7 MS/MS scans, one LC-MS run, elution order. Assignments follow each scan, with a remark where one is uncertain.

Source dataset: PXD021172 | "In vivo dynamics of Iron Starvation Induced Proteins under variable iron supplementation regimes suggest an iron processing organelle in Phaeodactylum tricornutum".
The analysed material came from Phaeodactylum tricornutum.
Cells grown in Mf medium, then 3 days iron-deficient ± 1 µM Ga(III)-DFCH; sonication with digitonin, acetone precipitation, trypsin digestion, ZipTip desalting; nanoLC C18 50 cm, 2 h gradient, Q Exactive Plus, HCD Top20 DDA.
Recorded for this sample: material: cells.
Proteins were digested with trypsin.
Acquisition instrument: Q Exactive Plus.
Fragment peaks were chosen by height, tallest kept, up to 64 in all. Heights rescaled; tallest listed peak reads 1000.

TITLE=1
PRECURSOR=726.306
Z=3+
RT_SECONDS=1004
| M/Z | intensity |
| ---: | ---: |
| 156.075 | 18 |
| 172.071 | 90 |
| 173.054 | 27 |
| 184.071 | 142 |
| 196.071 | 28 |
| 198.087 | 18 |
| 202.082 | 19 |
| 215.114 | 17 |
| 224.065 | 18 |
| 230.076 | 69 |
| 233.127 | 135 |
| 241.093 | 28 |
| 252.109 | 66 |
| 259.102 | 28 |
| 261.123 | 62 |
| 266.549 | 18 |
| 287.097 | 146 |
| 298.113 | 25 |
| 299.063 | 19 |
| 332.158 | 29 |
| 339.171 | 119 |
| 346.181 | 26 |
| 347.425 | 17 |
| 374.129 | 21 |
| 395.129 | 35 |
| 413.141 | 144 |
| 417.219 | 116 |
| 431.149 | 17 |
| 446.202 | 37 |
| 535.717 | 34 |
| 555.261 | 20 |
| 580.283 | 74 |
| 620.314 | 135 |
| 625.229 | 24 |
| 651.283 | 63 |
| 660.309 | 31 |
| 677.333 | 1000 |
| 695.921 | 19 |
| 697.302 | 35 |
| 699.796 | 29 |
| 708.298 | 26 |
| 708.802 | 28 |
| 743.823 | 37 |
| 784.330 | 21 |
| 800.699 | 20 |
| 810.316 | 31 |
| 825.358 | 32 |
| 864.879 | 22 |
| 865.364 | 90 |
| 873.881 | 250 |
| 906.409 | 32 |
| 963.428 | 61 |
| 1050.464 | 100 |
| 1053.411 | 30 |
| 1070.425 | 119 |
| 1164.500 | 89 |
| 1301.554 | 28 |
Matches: unknown

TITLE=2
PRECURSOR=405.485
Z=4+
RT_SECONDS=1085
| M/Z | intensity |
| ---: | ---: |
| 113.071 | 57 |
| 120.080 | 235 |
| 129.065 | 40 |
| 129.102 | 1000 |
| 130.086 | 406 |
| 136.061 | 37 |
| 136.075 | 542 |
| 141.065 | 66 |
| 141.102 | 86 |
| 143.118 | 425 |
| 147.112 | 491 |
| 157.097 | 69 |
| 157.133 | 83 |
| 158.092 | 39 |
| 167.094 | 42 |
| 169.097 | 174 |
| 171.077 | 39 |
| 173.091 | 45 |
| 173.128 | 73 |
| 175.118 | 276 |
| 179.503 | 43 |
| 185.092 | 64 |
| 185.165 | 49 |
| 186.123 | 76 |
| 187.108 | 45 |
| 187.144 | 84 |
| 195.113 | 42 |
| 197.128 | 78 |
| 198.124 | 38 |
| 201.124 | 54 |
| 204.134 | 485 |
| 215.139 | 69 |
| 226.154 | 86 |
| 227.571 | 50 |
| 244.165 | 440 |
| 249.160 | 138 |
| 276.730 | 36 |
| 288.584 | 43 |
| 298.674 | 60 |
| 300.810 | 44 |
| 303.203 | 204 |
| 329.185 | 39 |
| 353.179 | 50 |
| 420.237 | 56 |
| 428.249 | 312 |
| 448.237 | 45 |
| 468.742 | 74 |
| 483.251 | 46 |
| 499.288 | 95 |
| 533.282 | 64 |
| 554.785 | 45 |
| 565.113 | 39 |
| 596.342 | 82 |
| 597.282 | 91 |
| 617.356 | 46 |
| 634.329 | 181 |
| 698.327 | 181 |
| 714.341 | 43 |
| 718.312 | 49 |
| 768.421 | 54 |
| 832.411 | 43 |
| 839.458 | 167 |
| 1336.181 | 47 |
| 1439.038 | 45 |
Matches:
1. KPKEDVAALAPAP[Oxidation]APK | more likely than not, 75%
2. other | less likely, 25%
Explained peaks: 147.112 y1, 244.165 y2, 428.249 y4, 499.288 y5, 596.342 y6, 298.674 y6 2+, 226.154 b2, 768.421 b7, 839.458 b8, 420.237 b8 2+, 129.102 y1-H2O, 130.086 y1-NH3, 353.179 int(APAP[Oxidation])

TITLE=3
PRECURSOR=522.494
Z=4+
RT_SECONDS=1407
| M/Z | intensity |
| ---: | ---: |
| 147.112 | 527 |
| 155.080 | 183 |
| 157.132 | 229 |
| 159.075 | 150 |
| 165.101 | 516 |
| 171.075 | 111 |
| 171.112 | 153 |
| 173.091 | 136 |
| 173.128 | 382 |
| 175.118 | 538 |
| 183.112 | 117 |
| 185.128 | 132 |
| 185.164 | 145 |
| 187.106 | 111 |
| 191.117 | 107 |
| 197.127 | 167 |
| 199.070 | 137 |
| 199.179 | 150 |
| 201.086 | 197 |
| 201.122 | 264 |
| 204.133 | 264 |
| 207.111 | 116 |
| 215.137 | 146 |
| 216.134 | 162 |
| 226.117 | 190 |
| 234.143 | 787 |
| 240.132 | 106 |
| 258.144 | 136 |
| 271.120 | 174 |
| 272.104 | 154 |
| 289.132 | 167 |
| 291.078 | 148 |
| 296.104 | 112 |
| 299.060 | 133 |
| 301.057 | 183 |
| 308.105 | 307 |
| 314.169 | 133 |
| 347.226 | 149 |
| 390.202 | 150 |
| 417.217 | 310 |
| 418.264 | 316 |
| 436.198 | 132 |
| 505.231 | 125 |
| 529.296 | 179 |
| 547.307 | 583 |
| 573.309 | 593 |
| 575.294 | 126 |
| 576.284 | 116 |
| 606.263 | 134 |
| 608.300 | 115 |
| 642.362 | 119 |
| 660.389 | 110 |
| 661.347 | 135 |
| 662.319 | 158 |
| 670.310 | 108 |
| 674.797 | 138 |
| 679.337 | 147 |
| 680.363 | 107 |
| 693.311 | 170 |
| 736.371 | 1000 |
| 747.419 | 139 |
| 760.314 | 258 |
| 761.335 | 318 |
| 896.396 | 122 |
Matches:
1. C[Carbamidomethyl]KFEGD[Carbamidomethyl]KSDSESLEAISK | less likely, 20%
2. C[Carbamidomethyl]KFEGDKSDSE[Carbamidomethyl]SLEAISK | less likely, 20%
3. C[Carbamidomethyl]KFEGDKSD[Carbamidomethyl]SESLEAISK | less likely, 15%
4. C[Carbamidomethyl]KFE[Carbamidomethyl]GDKSDSESLEAISK | less likely, 15%
5. other | less likely, 30%
Explained peaks (best match): 147.112 y1, 234.143 y2, 347.226 y3, 418.264 y4, 547.307 y5, 660.389 y6, 747.419 y7, 289.132 b2, 436.198 b3, 216.134 y2-H2O, 201.122 y4-NH3 2+, 529.296 y5-H2O, 271.120 b2-H2O, 272.104 b2-NH3, 314.169 int(LEA)

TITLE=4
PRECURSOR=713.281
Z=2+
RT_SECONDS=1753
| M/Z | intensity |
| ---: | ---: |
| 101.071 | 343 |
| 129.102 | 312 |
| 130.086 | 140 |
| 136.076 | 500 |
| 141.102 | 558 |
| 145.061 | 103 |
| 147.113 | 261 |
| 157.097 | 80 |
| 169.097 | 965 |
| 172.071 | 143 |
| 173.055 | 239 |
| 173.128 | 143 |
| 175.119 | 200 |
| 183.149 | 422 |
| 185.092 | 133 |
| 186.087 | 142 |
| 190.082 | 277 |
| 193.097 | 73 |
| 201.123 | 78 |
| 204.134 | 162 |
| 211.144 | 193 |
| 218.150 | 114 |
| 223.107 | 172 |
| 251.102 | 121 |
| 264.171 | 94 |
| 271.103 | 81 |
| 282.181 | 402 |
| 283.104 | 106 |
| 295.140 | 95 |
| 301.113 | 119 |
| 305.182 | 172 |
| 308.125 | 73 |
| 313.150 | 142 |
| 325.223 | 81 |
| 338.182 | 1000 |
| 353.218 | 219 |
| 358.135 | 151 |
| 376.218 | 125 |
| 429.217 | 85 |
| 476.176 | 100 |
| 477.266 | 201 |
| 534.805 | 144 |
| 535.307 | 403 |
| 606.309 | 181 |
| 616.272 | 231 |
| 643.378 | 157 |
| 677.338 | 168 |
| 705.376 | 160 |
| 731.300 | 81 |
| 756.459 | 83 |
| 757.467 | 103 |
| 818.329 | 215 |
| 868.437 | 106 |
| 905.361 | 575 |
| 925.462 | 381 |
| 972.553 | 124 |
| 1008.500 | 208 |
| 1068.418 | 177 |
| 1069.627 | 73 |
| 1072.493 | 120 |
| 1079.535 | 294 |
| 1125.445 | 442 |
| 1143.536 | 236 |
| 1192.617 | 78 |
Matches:
1. N[Deamidated]GQGYSSDYDYR | highly likely, 95%
Bonds covered: 9 of 11
Explained peaks: 175.119 y1, 338.182 y2, 616.272 y4, 731.300 y5, 818.329 y6, 905.361 y7, 1068.418 y8, 1125.445 y9, 173.055 b2, 301.113 b3, 358.135 b4, 283.104 b3-H2O, 145.061 a2, 308.125 int(GYS), 101.071 immonium Q, 136.076 immonium Y

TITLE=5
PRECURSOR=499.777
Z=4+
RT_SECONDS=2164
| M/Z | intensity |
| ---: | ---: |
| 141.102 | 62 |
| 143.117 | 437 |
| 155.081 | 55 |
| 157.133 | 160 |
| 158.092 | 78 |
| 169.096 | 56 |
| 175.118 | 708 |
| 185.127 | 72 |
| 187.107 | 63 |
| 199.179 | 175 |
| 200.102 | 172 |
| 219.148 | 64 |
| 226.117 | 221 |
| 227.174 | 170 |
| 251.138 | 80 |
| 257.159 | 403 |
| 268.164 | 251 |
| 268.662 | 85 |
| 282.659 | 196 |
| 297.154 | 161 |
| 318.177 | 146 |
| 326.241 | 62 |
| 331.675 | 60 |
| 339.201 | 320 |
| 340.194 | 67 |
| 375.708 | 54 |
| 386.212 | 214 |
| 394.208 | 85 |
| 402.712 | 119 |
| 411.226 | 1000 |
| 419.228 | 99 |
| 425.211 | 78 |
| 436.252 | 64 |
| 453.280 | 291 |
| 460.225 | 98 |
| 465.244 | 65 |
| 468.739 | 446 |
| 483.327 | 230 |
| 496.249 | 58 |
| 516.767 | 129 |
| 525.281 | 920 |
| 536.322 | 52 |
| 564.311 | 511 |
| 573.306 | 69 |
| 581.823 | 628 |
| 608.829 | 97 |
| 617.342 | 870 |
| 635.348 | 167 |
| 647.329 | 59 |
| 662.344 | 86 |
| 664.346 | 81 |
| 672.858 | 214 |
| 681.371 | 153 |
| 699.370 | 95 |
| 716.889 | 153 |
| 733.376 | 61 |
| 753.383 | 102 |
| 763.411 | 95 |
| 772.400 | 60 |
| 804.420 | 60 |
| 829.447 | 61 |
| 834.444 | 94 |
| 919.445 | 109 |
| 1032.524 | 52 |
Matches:
1. [Carbamidomethyl]-LPAPQAQAIIDAAHRPNR | more likely than not, 70%
2. other | less likely, 30%
Explained peaks: 175.118 y1, 386.212 y3, 375.708 y6 2+, 411.226 y7 2+, 468.739 y8 2+, 525.281 y9 2+, 581.823 y10 2+, 617.342 y11 2+, 681.371 y12 2+, 716.889 y13 2+, 829.447 y15 2+, 268.164 b2, 339.201 b3, 436.252 b4, 564.311 b5, 635.348 b6, 763.411 b7, 834.444 b8, 158.092 y1-NH3, 662.344 y5-NH3, 331.675 y5-NH3 2+, 733.376 y6-NH3, 804.420 y7-NH3, 402.712 y7-NH3 2+, 919.445 y8-NH3, 460.225 y8-NH3 2+, 1032.524 y9-NH3, 516.767 y9-NH3 2+, 573.306 y10-NH3 2+, 608.829 y11-NH3 2+, 672.858 y12-NH3 2+, 772.400 y14-NH3 2+, 143.117 a1, 141.102 int(PA-CO), 157.133 int(AI-CO), 169.096 int(PA), 185.127 int(AI), 199.179 int(II-CO), 200.102 int(QA), 226.117 int(PQ), 227.174 int(II), 297.154 int(APQ), 394.208 int(PAPQ), 425.211 int(PQAQ), 465.244 int(PAPQA), 496.249 int(PQAQA)

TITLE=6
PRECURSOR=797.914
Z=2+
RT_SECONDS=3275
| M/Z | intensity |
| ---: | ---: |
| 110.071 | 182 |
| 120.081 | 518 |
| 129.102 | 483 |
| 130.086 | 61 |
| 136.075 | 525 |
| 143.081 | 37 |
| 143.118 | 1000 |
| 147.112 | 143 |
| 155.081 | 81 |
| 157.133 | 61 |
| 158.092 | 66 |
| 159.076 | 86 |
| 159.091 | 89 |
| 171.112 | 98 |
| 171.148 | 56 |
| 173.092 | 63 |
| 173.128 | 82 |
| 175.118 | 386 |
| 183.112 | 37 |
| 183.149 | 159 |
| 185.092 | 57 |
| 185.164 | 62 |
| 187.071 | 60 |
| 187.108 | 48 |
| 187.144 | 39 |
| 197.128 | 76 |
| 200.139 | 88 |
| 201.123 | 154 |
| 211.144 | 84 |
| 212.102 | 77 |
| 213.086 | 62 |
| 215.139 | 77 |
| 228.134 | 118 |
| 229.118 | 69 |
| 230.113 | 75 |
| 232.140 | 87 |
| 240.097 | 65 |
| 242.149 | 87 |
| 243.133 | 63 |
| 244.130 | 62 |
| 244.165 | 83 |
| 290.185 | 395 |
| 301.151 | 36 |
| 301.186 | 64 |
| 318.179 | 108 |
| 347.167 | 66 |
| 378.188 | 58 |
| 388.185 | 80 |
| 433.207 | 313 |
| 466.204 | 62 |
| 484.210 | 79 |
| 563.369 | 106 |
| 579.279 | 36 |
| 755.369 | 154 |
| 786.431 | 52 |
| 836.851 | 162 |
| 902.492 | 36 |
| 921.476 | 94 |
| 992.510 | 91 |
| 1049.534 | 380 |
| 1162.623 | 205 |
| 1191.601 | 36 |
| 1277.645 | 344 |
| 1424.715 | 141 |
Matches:
1. [Carbamidomethyl]-LFDLGANEDFIKR | more likely than not, 80%
2. other | less likely, 20%
Explained peaks: 175.118 y1, 563.369 y4, 921.476 y7, 992.510 y8, 1049.534 y9, 1162.623 y10, 1277.645 y11, 1424.715 y12, 171.112 b1, 318.179 b2, 433.207 b3, 158.092 y1-NH3, 143.118 a1, 290.185 a2, 201.123 int(DL-CO), 229.118 int(DL), 242.149 int(LGA), 120.081 immonium F

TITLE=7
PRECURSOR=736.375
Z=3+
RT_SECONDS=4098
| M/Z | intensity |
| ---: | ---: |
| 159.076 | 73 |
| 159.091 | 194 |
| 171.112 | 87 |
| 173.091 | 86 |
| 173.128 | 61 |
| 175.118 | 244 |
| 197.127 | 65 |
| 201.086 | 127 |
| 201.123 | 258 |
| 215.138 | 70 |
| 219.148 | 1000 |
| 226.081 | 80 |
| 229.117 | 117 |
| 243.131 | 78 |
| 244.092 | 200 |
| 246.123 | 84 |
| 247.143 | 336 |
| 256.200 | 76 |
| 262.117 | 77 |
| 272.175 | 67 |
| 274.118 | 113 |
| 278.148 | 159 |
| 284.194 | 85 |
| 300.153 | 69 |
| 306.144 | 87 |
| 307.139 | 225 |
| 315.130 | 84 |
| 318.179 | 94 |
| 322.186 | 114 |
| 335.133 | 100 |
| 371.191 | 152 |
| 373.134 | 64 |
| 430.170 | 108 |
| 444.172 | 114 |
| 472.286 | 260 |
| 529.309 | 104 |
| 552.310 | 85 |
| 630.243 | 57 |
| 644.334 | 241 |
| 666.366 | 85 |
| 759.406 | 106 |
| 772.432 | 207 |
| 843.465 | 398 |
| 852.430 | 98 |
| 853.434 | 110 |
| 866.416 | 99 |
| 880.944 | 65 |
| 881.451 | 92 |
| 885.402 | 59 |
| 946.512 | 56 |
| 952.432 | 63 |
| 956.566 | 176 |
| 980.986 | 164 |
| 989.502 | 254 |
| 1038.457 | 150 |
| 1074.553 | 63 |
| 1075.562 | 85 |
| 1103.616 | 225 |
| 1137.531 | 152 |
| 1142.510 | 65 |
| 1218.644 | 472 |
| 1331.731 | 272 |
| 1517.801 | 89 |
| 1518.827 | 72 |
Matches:
1. FVAENEWIDFLAKD[Carbamidomethyl]PSIR | more likely than not, 75%
2. other | less likely, 25%
Explained peaks: 175.118 y1, 472.286 y4, 644.334 y5, 772.432 y6, 843.465 y7, 1103.616 y9, 552.310 y9 2+, 1218.644 y10, 1331.731 y11, 666.366 y11 2+, 1517.801 y12, 759.406 y12 2+, 880.944 y14 2+, 980.986 y16 2+, 247.143 b2, 318.179 b3, 219.148 a2, 171.112 int(VA), 173.091 int(AE-CO), 173.128 int(SI-CO), 201.086 int(AE), 201.123 int(SI), 226.081 int(EN-H2O), 229.117 int(ID), 244.092 int(EN), 300.153 int(VAE), 315.130 int(AEN), 373.134 int(ENE), 430.170 int(NEW), 444.172 int(AENE), 159.091 immonium W, 881.451 y14 2+ iso1